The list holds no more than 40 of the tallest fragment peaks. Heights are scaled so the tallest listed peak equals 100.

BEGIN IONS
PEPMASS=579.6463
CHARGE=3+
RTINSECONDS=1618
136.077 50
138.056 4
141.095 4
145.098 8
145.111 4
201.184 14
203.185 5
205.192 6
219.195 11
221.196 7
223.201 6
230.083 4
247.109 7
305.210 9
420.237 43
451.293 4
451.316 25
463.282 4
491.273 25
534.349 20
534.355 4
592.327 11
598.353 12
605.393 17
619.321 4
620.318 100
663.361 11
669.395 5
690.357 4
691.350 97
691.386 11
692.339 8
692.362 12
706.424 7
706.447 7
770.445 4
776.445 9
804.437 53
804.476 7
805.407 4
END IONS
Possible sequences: {"(itraq8)-DAEALYTAM(ox)K(itraq8)": 0.99}
Formula: C62[13C]14H125N17[15N]2O24S
Monoisotopic mass: 1735.9276 Da
Bond coverage: 9 of 9
Protein: Annexin (ANXA6, A0ABI7Y8N5)
Position in protein: 92-101
Protein's organism: Felis catus
Annotation: {"imm. Y": 136.08, "tag ion": 305.21, "b1": 420.24, "y1": 451.32, "a2": 463.28, "b2": 491.27, "y2-CH4SO": 534.36, "a3": 592.33, "y2": 598.35, "y3-CH4SO": 605.39, "b3": 620.32, "a4": 663.36, "y3": 669.40, "b4": 691.35, "y4": 770.45, "a5": 776.45, "b5": 804.44}

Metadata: Source organism: Felis catus. Recorded for this sample: time: 7 days post-infection. The protein sample was treated with trypsin for digestion. Data were collected on TripleTOF 5600.